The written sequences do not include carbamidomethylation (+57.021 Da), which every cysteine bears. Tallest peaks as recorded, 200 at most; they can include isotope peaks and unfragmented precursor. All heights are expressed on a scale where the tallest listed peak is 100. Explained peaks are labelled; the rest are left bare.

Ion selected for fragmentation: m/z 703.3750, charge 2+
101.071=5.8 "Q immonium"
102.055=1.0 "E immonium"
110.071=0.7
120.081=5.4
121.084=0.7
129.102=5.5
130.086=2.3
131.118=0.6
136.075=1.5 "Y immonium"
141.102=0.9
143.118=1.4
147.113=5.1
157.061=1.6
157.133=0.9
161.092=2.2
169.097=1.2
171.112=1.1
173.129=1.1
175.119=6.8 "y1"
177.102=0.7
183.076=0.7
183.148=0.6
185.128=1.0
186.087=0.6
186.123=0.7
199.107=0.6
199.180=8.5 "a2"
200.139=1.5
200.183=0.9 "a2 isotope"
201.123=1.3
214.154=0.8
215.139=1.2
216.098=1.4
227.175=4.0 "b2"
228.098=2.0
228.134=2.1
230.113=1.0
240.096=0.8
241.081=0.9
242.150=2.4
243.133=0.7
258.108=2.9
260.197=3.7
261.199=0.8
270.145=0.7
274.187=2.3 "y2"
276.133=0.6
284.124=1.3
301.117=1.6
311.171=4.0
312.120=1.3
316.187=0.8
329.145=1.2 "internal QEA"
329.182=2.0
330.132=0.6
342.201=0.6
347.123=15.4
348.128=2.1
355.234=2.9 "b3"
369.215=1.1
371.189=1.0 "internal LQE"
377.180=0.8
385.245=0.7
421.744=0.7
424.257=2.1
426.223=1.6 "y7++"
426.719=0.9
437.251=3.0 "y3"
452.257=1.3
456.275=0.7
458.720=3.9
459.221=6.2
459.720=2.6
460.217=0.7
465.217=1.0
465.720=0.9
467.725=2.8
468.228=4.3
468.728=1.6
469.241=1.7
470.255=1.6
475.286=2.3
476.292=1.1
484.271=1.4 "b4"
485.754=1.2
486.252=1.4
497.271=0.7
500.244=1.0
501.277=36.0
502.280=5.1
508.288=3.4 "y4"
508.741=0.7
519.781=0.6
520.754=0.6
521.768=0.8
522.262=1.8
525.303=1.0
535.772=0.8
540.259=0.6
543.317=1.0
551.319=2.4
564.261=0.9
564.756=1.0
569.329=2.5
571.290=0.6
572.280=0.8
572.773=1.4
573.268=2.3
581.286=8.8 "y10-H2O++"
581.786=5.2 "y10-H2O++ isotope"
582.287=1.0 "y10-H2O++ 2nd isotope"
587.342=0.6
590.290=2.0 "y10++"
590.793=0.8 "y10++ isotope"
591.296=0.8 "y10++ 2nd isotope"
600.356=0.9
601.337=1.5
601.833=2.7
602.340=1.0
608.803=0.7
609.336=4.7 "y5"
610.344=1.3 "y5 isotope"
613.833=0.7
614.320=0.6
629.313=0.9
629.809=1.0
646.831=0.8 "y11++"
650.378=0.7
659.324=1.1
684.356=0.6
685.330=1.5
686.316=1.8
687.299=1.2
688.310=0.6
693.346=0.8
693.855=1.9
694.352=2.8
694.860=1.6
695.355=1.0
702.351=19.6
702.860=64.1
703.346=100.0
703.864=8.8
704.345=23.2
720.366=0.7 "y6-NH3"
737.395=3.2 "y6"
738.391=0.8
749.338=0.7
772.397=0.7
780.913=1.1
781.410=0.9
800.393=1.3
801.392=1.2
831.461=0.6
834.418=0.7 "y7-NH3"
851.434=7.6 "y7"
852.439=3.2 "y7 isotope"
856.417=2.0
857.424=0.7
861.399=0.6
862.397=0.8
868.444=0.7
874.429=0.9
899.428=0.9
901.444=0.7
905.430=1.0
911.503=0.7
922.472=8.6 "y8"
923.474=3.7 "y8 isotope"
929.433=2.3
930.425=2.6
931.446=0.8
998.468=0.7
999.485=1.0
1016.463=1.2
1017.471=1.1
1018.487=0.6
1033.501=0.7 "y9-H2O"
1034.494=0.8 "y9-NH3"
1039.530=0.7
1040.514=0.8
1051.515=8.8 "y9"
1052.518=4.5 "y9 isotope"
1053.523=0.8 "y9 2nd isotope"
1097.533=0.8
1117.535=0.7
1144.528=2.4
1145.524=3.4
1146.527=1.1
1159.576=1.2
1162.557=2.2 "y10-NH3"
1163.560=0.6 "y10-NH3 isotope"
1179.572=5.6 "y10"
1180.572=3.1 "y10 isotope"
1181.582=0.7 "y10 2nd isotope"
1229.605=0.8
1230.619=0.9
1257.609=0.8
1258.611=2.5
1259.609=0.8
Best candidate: LLQEANQTAYVR
Posterior probability: 0.99
PTMs: none
Calculated mass: 1404.7361 Da
Precursor mass error: -0.5 ppm
Backbone bonds with an ion: 11 of 11
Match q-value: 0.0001
Residues the ladder does not order: none

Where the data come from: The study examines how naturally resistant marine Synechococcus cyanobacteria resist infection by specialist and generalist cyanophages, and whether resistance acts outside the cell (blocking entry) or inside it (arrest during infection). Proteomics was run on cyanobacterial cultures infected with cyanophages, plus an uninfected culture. Proteolytic enzyme: trypsin. Spectra were acquired by HCD fragmentation; the instrument was Q Exactive.